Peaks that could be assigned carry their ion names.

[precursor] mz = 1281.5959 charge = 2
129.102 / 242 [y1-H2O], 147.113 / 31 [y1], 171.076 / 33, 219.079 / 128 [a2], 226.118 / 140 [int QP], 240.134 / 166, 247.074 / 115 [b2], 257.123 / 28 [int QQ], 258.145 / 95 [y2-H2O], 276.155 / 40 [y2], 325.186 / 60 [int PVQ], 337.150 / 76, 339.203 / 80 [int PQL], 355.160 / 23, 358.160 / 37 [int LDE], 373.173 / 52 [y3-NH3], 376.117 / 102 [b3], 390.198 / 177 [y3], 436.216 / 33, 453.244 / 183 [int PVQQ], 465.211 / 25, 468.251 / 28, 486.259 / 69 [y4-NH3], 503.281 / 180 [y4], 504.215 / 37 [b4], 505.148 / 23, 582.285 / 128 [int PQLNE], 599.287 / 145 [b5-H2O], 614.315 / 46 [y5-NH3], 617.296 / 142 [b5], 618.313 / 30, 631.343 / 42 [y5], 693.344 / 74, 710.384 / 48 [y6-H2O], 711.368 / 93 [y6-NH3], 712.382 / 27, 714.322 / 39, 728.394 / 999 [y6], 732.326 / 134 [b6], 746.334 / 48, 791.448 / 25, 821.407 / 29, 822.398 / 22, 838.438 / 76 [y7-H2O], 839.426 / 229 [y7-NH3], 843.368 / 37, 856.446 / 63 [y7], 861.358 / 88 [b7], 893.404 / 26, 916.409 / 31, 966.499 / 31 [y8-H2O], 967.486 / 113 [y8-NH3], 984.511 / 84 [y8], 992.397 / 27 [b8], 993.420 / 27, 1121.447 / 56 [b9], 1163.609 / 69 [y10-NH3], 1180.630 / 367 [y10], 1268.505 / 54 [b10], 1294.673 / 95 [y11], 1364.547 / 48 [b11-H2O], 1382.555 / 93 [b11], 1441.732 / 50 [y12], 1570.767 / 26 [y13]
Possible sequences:
1. DMEKLDEMEFNPVQQPQLNEK 0.99
PTMs: none; Formula: C109H172N28O39S2; Precursor error: -0.2 ppm; Observed mass: 2561.177 Da; Order not shown by the fragments: D1-M2, P12-V13

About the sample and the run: The peptides come from proteins digested with trypsin. The mass spectrometer used for acquisition was Orbitrap Fusion Lumos.